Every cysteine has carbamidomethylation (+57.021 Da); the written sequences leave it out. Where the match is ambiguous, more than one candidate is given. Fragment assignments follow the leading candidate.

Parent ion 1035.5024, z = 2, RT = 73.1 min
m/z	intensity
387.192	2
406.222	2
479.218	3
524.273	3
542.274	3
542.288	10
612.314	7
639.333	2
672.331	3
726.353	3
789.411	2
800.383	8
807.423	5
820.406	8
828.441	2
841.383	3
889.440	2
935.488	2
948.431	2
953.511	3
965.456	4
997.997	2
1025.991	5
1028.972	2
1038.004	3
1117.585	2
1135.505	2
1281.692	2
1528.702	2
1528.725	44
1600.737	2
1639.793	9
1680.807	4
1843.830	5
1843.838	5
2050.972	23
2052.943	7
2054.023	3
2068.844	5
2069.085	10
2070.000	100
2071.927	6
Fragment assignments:
ion	m/z
y3+	387.192
y5+	612.314
y6+	726.353
y7+	841.383
y9+	1135.505
y13+	1528.725
y14++	800.383
y16+	1843.830
b5+	542.288
b6+	639.333
b8+	807.423
b9+	935.488
b5-H2O+	524.273
b8-H2O+	789.411
precursor+	2070.000
Match: LLEDAPPAQFFDNPQDPR, 99%
Modifications: none
Monoisotopic mass: 2068.9854 Da
Precursor error: +2.3 ppm
Explained intensity: 62%
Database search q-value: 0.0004
Observed mass: 2068.990 Da
Order not fixed by the main ion series: E3-D4, P7-A8, P14-Q15, D16-R18

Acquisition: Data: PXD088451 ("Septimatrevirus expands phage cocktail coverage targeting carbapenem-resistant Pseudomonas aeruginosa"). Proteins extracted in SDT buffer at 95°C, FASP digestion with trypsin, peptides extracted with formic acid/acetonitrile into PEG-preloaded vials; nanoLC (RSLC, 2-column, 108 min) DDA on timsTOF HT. Digest: trypsin. For these measurements the instrument was timsTOF HT.